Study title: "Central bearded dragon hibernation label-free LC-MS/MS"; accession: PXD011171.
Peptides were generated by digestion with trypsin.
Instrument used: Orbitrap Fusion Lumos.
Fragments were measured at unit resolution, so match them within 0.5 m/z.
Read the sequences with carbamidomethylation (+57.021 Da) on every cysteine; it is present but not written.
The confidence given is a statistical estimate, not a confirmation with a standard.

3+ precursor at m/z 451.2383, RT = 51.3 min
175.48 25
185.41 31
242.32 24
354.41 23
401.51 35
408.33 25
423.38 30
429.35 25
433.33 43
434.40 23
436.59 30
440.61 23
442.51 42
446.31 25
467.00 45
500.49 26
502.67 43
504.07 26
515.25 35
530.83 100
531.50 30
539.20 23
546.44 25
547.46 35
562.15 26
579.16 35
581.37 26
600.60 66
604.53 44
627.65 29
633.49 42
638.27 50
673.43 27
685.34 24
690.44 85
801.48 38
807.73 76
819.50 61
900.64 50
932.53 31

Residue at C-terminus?
K (lysine).

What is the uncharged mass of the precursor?
1350.693 Da. Working: subtract the proton mass 1.00728 from the m/z, then multiply by 3.

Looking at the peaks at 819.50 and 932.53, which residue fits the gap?
Gap 113.03: leucine or isoleucine (L/I), residue mass 113.08.

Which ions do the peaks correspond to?
y5 at 633.49; y6 at 690.44; y7 at 819.50; y8 at 932.53; y8^2+ at 467.00; y9^2+ at 502.67; y10^2+ at 530.83; y10^3+ at 354.41; y11^2+ at 604.53; b11^2+ at 546.44; y6-NH3 at 673.43

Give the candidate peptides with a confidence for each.
SGFGALEGPFKNK
Confidence: 99%

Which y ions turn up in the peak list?
y5, y6, y7, y8, y9, y10 and y11.